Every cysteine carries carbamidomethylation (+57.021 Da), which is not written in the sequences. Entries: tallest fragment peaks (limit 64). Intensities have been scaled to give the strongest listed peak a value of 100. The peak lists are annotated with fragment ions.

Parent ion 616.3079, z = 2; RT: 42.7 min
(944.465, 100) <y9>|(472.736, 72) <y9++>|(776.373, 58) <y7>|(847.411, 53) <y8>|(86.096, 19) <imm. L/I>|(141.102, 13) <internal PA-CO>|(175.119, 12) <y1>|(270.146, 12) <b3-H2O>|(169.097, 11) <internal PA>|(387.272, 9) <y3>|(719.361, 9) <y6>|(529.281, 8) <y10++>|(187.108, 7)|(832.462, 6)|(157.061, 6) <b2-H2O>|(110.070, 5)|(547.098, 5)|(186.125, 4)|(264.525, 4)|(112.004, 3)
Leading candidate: SSLPAGCGDLVR
How sure: high
Theoretical neutral mass: 1230.6027 Da
Precursor error: -1.2 ppm
Matched intensity: 92%
Bonds covered: 7 of 11
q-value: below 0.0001
Species: Toxoplasma gondii
Stretches of unproven order: C7-D9, L10-V11

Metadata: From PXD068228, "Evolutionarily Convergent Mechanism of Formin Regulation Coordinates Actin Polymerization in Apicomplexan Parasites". organism=Toxoplasma gondii ME49. The sample: strain: ME49; extract: in-gel tryptic digest. The peptides come from proteins digested with trypsin. Note that the instrument was Orbitrap Eclipse.